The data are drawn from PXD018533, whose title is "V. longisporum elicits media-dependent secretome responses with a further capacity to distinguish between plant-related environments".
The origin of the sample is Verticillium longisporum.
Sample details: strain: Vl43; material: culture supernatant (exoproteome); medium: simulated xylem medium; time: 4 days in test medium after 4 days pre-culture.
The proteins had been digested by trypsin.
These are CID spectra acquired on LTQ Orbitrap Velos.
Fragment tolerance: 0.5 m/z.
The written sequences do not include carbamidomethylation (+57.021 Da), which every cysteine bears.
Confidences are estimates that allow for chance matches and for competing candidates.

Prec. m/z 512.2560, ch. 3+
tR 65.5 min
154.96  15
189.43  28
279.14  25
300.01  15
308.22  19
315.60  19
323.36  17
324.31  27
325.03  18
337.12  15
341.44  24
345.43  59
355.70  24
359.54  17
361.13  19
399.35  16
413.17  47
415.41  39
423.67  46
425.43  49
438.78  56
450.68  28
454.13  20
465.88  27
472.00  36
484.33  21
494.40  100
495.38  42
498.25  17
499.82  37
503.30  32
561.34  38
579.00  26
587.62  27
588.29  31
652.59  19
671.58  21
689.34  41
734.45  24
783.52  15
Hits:
  YDPEDLLQSLWR: 90%
Mods: none; Calculated monoisotopic mass: 1533.7464 Da; Precursor error: -0.1 ppm; Explained intensity: 21%; Precursor neutral mass: 1533.746 Da
Labelled peaks: b2 (279.14), y5++ (345.43), y2 (361.13), b7++ (423.67), y4 (561.34), b10-H2O++ (579.00), y5 (689.34)